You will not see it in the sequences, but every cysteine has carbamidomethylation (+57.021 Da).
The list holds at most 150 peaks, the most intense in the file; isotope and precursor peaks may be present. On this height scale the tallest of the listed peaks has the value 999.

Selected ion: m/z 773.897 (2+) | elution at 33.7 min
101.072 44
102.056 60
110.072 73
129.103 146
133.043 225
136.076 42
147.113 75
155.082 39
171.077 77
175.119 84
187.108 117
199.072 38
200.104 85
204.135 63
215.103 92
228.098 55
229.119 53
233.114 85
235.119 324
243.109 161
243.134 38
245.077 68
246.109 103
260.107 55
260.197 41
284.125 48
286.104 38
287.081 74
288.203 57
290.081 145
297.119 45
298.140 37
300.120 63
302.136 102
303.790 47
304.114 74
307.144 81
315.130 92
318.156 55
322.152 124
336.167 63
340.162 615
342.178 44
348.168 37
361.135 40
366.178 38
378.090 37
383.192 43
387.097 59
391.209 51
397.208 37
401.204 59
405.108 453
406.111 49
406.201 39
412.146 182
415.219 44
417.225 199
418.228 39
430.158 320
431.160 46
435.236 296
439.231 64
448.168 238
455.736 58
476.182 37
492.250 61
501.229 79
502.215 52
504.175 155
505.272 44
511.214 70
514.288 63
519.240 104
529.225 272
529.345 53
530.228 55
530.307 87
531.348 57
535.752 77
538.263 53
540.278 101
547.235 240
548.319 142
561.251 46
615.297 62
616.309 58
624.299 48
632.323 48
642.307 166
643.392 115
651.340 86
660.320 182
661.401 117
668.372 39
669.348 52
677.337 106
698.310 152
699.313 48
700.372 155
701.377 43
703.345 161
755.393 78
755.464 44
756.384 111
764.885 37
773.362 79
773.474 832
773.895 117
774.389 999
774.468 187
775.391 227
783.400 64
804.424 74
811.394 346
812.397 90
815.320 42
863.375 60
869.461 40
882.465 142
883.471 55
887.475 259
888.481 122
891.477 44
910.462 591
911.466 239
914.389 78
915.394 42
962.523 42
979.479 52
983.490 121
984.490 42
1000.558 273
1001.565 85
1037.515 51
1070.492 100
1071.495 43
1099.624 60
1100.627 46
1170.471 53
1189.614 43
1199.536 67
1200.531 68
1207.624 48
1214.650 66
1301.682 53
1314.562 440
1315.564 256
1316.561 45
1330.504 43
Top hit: SGTSDVILPHTVPHS
Estimated probability: 99%
Formula: C67H107N19O23; Intensity explained: 32%; Order not shown by the fragments: S1-T3, L8-P9, H14-S15
Matched peaks: 243.11: y2, 340.16: y3, 439.23: y4, 540.28: y5, 677.34: y6, 887.48: y8, 1000.56: y9, 1099.62: y10, 1214.65: y11, 1301.68: y12, 651.34: y12 2+, 246.11: b3, 448.17: b5, 547.24: b6, 660.32: b7, 1207.62: b12, 322.15: y3-H2O, 756.38: y7-H2O, 869.46: y8-H2O, 435.24: y8-H2O 2+, 228.10: b3-H2O, 315.13: b4-H2O, 430.16: b5-H2O, 529.23: b6-H2O, 642.31: b7-H2O, 755.39: b8-H2O, 1189.61: b12-H2O, 519.24: a6, 632.32: a7, 764.89: prec-H2O 2+, 773.90: prec 2+, 284.13: internal SDV-H2O, 286.10: internal TSD-H2O, 302.14: internal SDV, 304.11: internal TSD, 318.16: internal PHT-H2O, 336.17: internal PHT, 361.14: internal GTSD, 415.22: internal SDVI, 669.35: internal PHTVPH, 110.07: imm(H), 431.16: b5-H2O isotope, 530.23: b6-H2O isotope, 888.48: y8 isotope, 1001.57: y9 isotope, 1100.63: y10 isotope

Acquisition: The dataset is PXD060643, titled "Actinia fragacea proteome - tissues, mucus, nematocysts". The sample derives from Actinia fragacea. Sample details: extract: SDT buffer protein extract, trypsin digest. Proteolysis: trypsin. Fragment spectra were generated by HCD and measured on Q Exactive HF.